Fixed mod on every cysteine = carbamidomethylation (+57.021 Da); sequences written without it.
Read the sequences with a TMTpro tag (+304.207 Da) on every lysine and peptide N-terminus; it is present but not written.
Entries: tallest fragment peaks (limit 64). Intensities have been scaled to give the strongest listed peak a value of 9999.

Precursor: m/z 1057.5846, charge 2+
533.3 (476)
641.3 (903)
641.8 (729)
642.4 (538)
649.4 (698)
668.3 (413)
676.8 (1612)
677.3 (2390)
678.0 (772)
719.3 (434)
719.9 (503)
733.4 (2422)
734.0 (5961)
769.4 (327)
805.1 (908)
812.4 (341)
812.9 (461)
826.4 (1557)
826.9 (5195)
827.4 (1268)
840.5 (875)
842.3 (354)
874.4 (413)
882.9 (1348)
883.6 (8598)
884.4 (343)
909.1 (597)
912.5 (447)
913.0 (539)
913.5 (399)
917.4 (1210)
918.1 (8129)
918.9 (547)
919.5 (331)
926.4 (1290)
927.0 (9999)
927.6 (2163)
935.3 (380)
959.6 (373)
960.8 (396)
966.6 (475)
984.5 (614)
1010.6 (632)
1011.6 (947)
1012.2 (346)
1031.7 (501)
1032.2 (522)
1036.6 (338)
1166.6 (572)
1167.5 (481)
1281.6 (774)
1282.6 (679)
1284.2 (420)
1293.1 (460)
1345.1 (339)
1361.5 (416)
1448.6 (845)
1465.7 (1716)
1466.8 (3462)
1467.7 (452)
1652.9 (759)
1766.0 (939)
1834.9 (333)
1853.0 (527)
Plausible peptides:
* LDHVAGLGVDAIWLSPF (99%)
Mods: only the fixed ones
Calculated monoisotopic mass: 2113.1533 Da
Matched intensity: 35%
Protein match: Alpha-glucosidase/glycosyl hydrolase (KY5_0699, A0A291Q2K4)
Location: 41-57
Observed mass: 2113.155 Da
Residues whose order the peaks leave open: L1-D2, H3-V4, G6-L7, G8-V9, P16-F17
Peak assignments:
533.3 (476) <b2>
641.3 (903) <b10^2+>
641.8 (729) <unknown>
642.4 (538) <unknown>
649.4 (698) <y5>
668.3 (413) <unknown>
676.8 (1612) <unknown>
677.3 (2390) <b11^2+>
678.0 (772) <unknown>
719.3 (434) <unknown>
719.9 (503) <unknown>
733.4 (2422) <b12^2+>
734.0 (5961) <unknown>
769.4 (327) <b4>
805.1 (908) <unknown>
812.4 (341) <a5>
812.9 (461) <unknown>
826.4 (1557) <unknown>
826.9 (5195) <b13^2+>
827.4 (1268) <unknown>
840.5 (875) <b5>
842.3 (354) <unknown>
874.4 (413) <unknown>
882.9 (1348) <b14^2+>
883.6 (8598) <unknown>
884.4 (343) <unknown>
909.1 (597) <unknown>
912.5 (447) <unknown>
913.0 (539) <unknown>
913.5 (399) <unknown>
917.4 (1210) <unknown>
918.1 (8129) <unknown>
918.9 (547) <unknown>
919.5 (331) <unknown>
926.4 (1290) <unknown>
927.0 (9999) <b15^2+>
927.6 (2163) <unknown>
935.3 (380) <unknown>
959.6 (373) <unknown>
960.8 (396) <unknown>
966.6 (475) <unknown>
984.5 (614) <unknown>
1010.6 (632) <b7>
1011.6 (947) <unknown>
1012.2 (346) <unknown>
1031.7 (501) <unknown>
1032.2 (522) <unknown>
1036.6 (338) <unknown>
1166.6 (572) <b9>
1167.5 (481) <b9 M+1>
1281.6 (774) <b10>
1282.6 (679) <b10 M+1>
1284.2 (420) <unknown>
1293.1 (460) <unknown>
1345.1 (339) <unknown>
1361.5 (416) <unknown>
1448.6 (845) <unknown>
1465.7 (1716) <b12>
1466.8 (3462) <unknown>
1467.7 (452) <unknown>
1652.9 (759) <unknown>
1766.0 (939) <unknown>
1834.9 (333) <unknown>
1853.0 (527) <unknown>

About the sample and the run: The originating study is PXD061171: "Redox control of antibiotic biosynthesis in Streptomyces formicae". The biological material was derived from Streptomyces formicae. Experimental condition: material: whole-cell biomass; medium: SFM agar; time: 5 days growth. The proteins underwent trypsin digestion. Tandem mass spectra were obtained on Orbitrap Eclipse by means of CID fragmentation. Fragment tolerance: 0.5 m/z.